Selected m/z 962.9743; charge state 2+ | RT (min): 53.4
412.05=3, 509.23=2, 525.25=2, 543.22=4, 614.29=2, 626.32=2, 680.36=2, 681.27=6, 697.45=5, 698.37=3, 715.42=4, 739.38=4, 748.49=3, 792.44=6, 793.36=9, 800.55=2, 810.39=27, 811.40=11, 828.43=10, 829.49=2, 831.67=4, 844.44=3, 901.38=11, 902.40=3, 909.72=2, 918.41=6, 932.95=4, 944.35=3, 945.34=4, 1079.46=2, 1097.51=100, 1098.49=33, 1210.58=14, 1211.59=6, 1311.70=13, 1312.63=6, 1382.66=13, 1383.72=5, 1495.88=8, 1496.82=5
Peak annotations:
412.05: b4-H2O+
509.23: y4+
525.25: b5-H2O+
543.22: b5+
614.29: b6+
681.27: y6+
697.45: b7-H2O+
715.42: b7+
739.38: y14-H2O++
748.49: y14++
800.55: a8+
810.39: b8-H2O+
828.43: b8+
829.49: b8+ 13C
844.44: y7+
901.38: y8+
902.40: y8+ 13C
1079.46: y10-H2O+
1097.51: y10+
1098.49: y10+ 13C
1210.58: y11+
1211.59: y11+ 13C
1311.70: y12+
1312.63: y12+ 13C
1382.66: y13+
1383.72: y13+ 13C
1495.88: y14+
1496.82: y14+ 13C
Proposed sequence: NDTVIATLPVGYGDGYNR (99%)
Modifications: none
Molecular formula: C84H129N23O29
Calculated mass: 1923.9327 Da
Error: +0.7 ppm
Share of listed intensity explained: 85%
Cleavages seen: 9 of 17
Observed mass: 1923.934 Da
Order taken from the database: N1-V4, P9-V10, G13-D14, G15-R18

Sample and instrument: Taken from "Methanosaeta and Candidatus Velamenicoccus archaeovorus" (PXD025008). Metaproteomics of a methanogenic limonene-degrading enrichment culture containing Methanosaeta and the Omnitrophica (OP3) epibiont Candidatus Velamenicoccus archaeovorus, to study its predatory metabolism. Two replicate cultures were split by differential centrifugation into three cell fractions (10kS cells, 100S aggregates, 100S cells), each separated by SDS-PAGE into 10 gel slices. Conditions of this sample: run type: fraction series; organism: Methanosaeta and Candidatus Velamenicoccus archaeovorus (enrichment culture); material: cells; medium: methanogenic medium with limonene as carbon source; extract: 10 000 S pellet (10kS cells); fraction: gel slice 02. Enzymatic digestion was performed using trypsin. The spectra come from LTQ Orbitrap Velos, and fragmentation was by CID. Fragments were measured at unit resolution, so match them within 0.5 m/z.